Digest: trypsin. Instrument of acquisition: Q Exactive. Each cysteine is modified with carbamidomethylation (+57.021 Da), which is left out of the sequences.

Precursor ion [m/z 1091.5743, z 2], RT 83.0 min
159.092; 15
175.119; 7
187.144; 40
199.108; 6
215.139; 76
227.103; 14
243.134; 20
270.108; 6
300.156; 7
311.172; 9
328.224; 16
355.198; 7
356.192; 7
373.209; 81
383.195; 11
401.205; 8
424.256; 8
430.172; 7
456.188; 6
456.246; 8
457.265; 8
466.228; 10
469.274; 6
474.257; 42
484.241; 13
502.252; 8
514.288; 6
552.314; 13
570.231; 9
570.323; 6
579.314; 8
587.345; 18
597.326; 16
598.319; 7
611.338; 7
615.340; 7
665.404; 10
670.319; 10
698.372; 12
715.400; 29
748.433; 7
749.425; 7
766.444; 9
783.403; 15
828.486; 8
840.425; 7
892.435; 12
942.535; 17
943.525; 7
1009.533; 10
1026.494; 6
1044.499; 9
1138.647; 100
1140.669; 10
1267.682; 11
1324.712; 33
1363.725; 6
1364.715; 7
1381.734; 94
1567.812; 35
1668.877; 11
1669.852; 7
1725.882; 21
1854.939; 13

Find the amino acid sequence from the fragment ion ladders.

With a charge of 2+, the precursor at m/z 1091.5743 amounts to 2181.134 Da as a neutral molecule.

We read the y series from the C-terminus, starting from water plus a proton (19.018):
y 373.209: +354.191 = residues not identified by this step
y 474.257: +101.048 = T
y 587.345: +113.088 = L/I
y 715.400: +128.055 = Q
y 828.486: +113.086 = L/I
y 942.535: +114.049 = N
y 1138.647: +196.112 = a mass that would fit P + V
y 1267.682: +129.035 = E
y 1324.712: +57.030 = G
y 1381.734: +57.022 = G
y 1567.812: +186.078 = W
y 1725.882: +158.070 = a mass that would fit A + S, or G + T
y 1854.939: +129.057 = E
Step from the last y ion to MH+: 327.20 = residues not identified by this step

We read the b series from the N-terminus, starting from a proton (1.007):
b2 215.139: +214.132 = a mass that would fit L/I + T
b3 328.224: +113.085 = L/I
b4 457.265: +129.041 = E
b5 514.288: +57.023 = G
b6 615.340: +101.052 = T
b 1044.499: +429.159 = residues not identified by this step

Partial sequence: (214.132 Da)LEGTWGGE(196.112 Da)NLQLT(354.191 Da). L is written for L/I.

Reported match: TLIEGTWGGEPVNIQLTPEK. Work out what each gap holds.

214.132 = TL (calculated 214.132)
196.112 = PV (calculated 196.121)
354.191 = PEK (calculated 354.190)
Whole peptide: calculated 2181.132 Da, measured 2181.134.

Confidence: 0.99
Peak labels: 373.209 y3 +PEK; 474.257 y4 +T; 587.345 y5 +L; 715.400 y6 +Q; 828.486 y7 +I; 942.535 y8 +N; 1138.647 y10 +PV; 1267.682 y11 +E; 1324.712 y12 +G; 1381.734 y13 +G; 1567.812 y14 +W; 1725.882 y16 +GT; 1854.939 y17 +E; 215.139 b2 +TL; 328.224 b3 +I; 457.265 b4 +E; 514.288 b5 +G; 615.340 b6 +T; 1044.499 b10; 355.198 y3-H2O; 456.246 y4-H2O; 698.372 y6-NH3; 1363.725 y13-H2O; 1364.715 y13-NH3; 597.326 b6-H2O; 783.403 b7-H2O; 840.425 b8-H2O; 1026.494 b10-H2O; 187.144 a2; 199.108 internal TP; 227.103 internal EP; 243.134 internal IE; 300.156 internal IEG; 311.172 internal PVN; 356.192 internal NIQ; 383.195 internal GEPV; 401.205 internal IEGT; 424.256 internal PVNI; 430.172 internal WGGE; 469.274 internal NIQL; 552.314 internal PVNIQ; 665.404 internal PVNIQL; 159.092 imm(W)